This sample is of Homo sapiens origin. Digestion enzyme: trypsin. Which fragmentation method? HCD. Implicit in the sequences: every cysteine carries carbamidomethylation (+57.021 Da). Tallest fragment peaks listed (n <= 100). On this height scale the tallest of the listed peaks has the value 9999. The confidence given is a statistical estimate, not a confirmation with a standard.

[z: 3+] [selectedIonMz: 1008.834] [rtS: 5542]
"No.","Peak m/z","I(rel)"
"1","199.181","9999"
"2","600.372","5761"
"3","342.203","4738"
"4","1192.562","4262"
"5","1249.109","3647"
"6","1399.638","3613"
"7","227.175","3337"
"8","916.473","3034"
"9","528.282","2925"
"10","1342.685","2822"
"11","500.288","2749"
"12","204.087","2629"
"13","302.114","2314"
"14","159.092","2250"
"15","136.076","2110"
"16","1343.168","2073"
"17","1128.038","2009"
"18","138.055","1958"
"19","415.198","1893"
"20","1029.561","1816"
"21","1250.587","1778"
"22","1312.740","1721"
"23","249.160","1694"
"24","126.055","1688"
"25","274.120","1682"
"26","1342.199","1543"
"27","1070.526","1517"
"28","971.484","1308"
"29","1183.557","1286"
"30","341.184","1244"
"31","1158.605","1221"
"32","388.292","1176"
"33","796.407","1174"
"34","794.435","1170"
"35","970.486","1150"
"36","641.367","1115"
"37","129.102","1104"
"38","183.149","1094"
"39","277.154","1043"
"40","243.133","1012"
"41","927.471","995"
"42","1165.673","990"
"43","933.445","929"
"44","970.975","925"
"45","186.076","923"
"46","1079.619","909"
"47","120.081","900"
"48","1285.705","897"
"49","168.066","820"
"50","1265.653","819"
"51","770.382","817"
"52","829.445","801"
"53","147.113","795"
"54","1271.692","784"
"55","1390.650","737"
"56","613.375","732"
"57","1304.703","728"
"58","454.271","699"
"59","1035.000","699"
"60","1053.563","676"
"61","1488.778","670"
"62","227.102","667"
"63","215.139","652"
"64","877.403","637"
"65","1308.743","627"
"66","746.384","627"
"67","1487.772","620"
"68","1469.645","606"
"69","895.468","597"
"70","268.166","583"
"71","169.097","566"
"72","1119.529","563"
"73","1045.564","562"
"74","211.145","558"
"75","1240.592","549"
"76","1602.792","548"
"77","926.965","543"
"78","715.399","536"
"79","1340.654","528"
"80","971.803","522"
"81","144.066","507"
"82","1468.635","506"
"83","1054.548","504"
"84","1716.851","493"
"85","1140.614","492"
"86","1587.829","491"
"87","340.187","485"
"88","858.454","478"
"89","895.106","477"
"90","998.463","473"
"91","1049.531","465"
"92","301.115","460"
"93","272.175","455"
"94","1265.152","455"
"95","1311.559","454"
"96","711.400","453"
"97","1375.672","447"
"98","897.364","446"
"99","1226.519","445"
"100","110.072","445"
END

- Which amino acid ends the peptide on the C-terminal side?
  K, lysine.

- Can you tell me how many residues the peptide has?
  It contains 26 residues.

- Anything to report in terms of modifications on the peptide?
  No modification to report.

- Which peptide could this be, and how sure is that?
    LIDWLEDAESHLDSELEISNDPDKIK, almost certain, 99%

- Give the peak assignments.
  199.181: a2, 600.372: y5, 342.203: b3, 1192.562: y21(2+), 1249.109: y22(2+), 227.175: b2, 916.473: y8, 528.282: b4, 500.288: a4, 302.114: int. DW, 159.092: Imm-W, 1128.038: y20(2+), 415.198: int. IDW, 1029.561: y9, 274.120: int. DW-28, 1070.526: y19(2+), 1183.557: y21-18(2+), 341.184: int. PDK, 1158.605: y10, 388.292: y3, 970.486: y17(2+), 641.367: b5, 129.102: y1-18, 243.133: int. LE, 927.471: y16(2+) 13C, 933.445: y24(3+), 829.445: y7, 147.113: y1, 1271.692: y11, 1390.650: y24-18(2+), 613.375: a5, 1035.000: y18(2+), 1488.778: y13 13C, 215.139: int. LE-28, 877.403: b15(2+), 1487.772: y13, 1119.529: y20-17(2+), 1240.592: y22-17(2+), 1602.792: y14, 926.965: y16(2+), 715.399: y6, 998.463: b17(2+), 110.072: Imm-H